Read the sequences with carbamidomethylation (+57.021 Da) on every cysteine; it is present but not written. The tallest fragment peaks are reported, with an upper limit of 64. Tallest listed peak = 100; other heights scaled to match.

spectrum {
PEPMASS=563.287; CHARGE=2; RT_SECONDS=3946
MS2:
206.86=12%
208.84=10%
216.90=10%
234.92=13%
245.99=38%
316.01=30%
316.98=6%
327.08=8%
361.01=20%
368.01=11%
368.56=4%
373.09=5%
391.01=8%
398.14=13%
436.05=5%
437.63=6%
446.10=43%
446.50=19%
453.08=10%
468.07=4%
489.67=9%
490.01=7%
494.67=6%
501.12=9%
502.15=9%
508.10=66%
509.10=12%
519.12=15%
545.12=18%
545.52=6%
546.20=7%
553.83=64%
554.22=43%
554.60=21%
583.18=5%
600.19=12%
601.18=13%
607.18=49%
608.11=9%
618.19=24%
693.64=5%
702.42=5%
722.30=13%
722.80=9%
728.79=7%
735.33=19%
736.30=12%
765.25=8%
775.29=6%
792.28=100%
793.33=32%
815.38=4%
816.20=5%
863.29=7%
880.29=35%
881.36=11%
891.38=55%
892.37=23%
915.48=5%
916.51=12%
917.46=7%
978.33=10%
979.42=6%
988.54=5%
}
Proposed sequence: FSVGQVFDAR, confident
PTMs: none; Theoretical neutral mass: 1124.5615 Da; Explained intensity: 73%; Measured neutral mass: 1124.559 Da; Stretches of unproven order: A9-R10
Peak identities: b_2-H2O at 216.90 | b_2 at 234.92 | y_2 at 245.99 | b_3-H2O at 316.01 | y_3 at 361.01 | y_6 2+ at 368.01 | b_4-H2O at 373.09 | b_4 at 391.01 | y_8 2+ at 446.10 | y_9 2+ at 489.67 | b_5-H2O at 501.12 | y_4 at 508.10 | y_4 13C at 509.10 | b_5 at 519.12 | precursor-H2O 2+ at 553.83 | b_6-H2O at 600.19 | b_6-NH3 at 601.18 | y_5 at 607.18 | y_5 13C at 608.11 | b_6 at 618.19 | y_6 at 735.33 | y_6 13C at 736.30 | b_7 at 765.25 | y_7-NH3 at 775.29 | y_7 at 792.28 | y_7 13C at 793.33 | b_8-NH3 at 863.29 | b_8 at 880.29 | b_8 13C at 881.36 | y_8 at 891.38 | y_8 13C at 892.37 | y_9 at 978.33 | y_9 13C at 979.42

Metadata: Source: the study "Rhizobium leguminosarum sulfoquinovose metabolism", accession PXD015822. Sample origin: Rhizobium cf. leguminosarum. Experimental condition: material: whole cell lysate; treatment: sulfoquinovose. Digestion: trypsin. Fragmentation was carried out by CID, with LTQ Orbitrap Elite as the instrument. Expect fragment mass errors of up to 0.5 m/z.